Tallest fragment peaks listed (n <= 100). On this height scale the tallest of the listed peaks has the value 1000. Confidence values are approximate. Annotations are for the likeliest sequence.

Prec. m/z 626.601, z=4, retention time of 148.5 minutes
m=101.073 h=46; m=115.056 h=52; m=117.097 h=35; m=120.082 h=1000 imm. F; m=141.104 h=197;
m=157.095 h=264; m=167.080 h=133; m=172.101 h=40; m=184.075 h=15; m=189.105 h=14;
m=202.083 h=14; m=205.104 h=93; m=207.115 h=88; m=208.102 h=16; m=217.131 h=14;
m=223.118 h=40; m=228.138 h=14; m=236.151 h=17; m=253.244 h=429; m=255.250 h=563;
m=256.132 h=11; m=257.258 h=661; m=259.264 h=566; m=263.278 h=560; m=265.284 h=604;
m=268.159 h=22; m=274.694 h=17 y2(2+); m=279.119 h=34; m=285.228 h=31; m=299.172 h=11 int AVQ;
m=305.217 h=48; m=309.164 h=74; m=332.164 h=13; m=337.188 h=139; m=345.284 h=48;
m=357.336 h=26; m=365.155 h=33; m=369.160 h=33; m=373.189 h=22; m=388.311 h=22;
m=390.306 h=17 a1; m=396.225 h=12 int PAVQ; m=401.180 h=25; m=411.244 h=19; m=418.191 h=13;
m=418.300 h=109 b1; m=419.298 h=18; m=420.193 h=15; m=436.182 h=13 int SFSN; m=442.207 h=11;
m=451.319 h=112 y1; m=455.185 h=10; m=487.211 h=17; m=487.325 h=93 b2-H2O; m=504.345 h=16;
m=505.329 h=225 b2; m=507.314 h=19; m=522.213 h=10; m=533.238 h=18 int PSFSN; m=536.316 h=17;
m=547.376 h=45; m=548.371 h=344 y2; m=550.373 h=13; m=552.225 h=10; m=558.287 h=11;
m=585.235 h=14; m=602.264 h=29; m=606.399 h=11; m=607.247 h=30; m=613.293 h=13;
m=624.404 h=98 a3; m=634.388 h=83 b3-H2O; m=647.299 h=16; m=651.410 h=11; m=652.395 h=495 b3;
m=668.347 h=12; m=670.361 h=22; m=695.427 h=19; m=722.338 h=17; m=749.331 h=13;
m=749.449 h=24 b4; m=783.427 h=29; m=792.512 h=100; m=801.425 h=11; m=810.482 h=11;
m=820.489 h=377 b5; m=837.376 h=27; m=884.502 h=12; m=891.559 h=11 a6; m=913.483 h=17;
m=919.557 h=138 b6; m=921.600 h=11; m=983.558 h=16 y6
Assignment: [TMTpro]-ISFPAVQAAPSFSNSFPK[TMTpro]
Assignment confidence: almost certain
Molecular formula: C105[13C]14H181N23[15N]4O31
Cleavages seen: 9 of 17
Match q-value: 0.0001
Protein match: Tryptophan--tRNA ligase, cytoplasmic (Wars1, A0A8C2MNR7)
Species: Cricetulus griseus
Order not shown by the fragments: Q7-F12, S13-F16

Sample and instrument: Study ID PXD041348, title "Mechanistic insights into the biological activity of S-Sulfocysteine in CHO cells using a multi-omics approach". The sample was prepared from Cricetulus griseus. Conditions of this sample: run type: fraction series; strain: CHO-K1 GS; material: cells; extract: tryptic peptides, high pH reversed-phase fraction; fraction: fraction 4. Protease: trypsin. Data acquired on timsTOF Pro.